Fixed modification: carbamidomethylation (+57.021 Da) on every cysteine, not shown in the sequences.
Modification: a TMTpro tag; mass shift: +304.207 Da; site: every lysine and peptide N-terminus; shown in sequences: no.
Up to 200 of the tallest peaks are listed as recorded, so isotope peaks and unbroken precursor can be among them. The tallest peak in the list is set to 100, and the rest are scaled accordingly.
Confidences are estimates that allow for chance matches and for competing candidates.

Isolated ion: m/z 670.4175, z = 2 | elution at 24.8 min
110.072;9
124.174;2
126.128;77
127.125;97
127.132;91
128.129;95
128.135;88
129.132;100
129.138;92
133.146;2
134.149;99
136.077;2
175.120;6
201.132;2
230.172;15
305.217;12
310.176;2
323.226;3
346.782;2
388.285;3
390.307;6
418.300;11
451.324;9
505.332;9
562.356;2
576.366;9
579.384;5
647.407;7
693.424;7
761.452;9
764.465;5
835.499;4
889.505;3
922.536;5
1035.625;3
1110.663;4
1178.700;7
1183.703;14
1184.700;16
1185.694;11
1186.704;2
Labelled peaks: 451.324 (y1 +K), 579.384 (y2 +Q), 693.424 (y3 +N), 764.465 (y4 +A), 835.499 (y5 +A), 922.536 (y6 +S), 418.300 (b1 +L), 505.332 (b2 +S), 576.366 (b3 +A), 647.407 (b4 +A), 761.452 (b5 +N), 889.505 (b6 +Q), 562.356 (y2-NH3), 390.307 (a1), 305.217 (whole tag), 126.128 (reporter ion), 127.125 (reporter ion), 127.132 (reporter ion), 128.129 (reporter ion), 128.135 (reporter ion), 129.132 (reporter ion), 129.138 (reporter ion), 133.146 (reporter ion), 134.149 (reporter ion)
Leading candidate: LSAANQK (99%)
Formula: C46[13C]14H104N12[15N]4O17
Calculated mass: 1338.8116 Da
Explained intensity: 89%
Backbone bonds with an ion: 6 of 6
Neutral mass: 1338.820 Da
Residues the ladder does not order: none

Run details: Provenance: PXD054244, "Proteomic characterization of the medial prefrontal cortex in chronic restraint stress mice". Sample species: Mus musculus. Conditions of this sample: material: medial prefrontal cortex. The protease used was trypsin. What were the spectra measured on? Orbitrap Fusion Lumos.